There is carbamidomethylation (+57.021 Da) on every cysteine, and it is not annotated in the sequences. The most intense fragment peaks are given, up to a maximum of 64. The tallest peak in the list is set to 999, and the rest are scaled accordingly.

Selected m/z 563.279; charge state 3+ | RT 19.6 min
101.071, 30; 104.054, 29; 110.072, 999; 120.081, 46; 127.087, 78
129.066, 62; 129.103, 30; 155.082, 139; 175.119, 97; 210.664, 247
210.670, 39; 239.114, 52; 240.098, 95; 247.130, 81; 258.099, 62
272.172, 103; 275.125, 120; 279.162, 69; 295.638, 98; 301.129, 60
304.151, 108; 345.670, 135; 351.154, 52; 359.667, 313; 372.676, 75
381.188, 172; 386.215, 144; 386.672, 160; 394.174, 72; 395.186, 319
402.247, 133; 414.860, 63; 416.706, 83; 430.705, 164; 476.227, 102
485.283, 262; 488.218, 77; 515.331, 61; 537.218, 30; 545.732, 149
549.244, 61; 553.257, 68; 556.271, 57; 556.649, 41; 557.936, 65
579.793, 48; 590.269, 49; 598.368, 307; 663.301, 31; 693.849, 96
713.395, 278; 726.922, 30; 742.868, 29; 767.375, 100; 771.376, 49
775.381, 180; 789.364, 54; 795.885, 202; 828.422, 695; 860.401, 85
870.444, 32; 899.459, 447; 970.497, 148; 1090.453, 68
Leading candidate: PGPSHNQAAN[Deamidated]DIVNPR (prob. 99%)
Mods: deamidation on N10 | Chemical formula: C70H110N24O25 | Calculated mass: 1686.8074 Da | Share of listed intensity explained: 68% | Species: Homo sapiens | Neutral mass: 1686.815 Da
Peak annotations:
- 101.071: imm Q
- 110.072: imm H
- 127.087: a2
- 155.082: b2
- 175.119: y1
- 272.172: y2
- 295.638: b6²⁺
- 351.154: b7-NH3²⁺
- 359.667: b7²⁺
- 386.215: y3
- 386.672: b8-NH3²⁺
- 395.186: b8²⁺
- 430.705: b9²⁺
- 476.227: b5
- 485.283: y4
- 488.218: b10²⁺
- 537.218: b11-NH3²⁺
- 545.732: b11²⁺
- 590.269: b6
- 598.368: y5
- 713.395: y6
- 767.375: y14²⁺
- 789.364: b8
- 795.885: y15²⁺
- 828.422: y7
- 860.401: b9
- 899.459: y8
- 970.497: y9
- 1090.453: b11

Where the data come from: Taxonomy: Homo sapiens. Sample conditions: strain: U2OS; material: cells; method: Q Exactive HF; fraction: F4. Enzyme used for proteolysis: trypsin. The experiment used HCD for fragmentation.